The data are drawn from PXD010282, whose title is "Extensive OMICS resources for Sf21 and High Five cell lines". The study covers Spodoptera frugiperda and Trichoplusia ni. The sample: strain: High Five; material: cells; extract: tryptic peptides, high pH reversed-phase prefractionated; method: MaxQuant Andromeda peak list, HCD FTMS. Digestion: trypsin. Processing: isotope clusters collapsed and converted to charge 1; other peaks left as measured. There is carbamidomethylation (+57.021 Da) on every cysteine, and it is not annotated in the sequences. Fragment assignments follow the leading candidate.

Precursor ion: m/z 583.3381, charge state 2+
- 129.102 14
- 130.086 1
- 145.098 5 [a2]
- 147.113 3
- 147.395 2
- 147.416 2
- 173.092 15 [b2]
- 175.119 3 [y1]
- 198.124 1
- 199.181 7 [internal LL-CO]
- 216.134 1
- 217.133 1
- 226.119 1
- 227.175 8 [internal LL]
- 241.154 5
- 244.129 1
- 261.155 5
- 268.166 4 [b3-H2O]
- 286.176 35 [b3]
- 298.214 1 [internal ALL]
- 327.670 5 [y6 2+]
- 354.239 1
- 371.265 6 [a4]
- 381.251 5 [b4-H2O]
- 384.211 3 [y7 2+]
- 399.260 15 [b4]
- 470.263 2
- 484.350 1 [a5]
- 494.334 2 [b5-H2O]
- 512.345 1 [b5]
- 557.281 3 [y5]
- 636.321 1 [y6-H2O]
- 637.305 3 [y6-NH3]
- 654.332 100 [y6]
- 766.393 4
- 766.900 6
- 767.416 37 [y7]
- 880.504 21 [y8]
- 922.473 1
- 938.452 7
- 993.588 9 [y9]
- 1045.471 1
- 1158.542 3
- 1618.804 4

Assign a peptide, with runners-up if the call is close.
{"TALLLPSGTHR": "almost certain"}

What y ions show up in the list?
y1, y5, y6, y7, y8 and y9.